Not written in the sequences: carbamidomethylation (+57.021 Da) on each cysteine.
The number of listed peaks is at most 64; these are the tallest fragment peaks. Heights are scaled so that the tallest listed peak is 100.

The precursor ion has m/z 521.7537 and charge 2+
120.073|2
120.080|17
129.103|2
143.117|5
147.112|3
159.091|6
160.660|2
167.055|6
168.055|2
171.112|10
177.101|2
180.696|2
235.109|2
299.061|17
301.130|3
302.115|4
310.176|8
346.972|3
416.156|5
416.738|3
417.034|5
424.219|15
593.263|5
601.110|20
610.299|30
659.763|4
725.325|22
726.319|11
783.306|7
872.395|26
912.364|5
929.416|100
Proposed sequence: LGFDWNYK
Match probability: 99%
Intensity explained: 72%
Bond coverage: 7 of 7
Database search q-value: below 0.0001
Protein match: Putative formate dehydrogenase SAV2309 (SAV2309, Q931G2)
Residues the ladder does not order: none
Fragment assignments: 120.08 = immonium F | 129.10 = y1-H2O+ | 143.12 = a2+ | 147.11 = y1+ | 159.09 = immonium W | 171.11 = b2+ | 301.13 = internal WN | 302.12 = internal DW | 310.18 = y2+ | 416.16 = internal DWN | 424.22 = y3+ | 610.30 = y4+ | 725.33 = y5+ | 872.40 = y6+ | 929.42 = y7+

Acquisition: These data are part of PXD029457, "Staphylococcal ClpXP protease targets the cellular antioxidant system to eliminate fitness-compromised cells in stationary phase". The sample analysed here came from Staphylococcus aureus. Proteolysis was carried out with trypsin. Instrument: Orbitrap Fusion Lumos.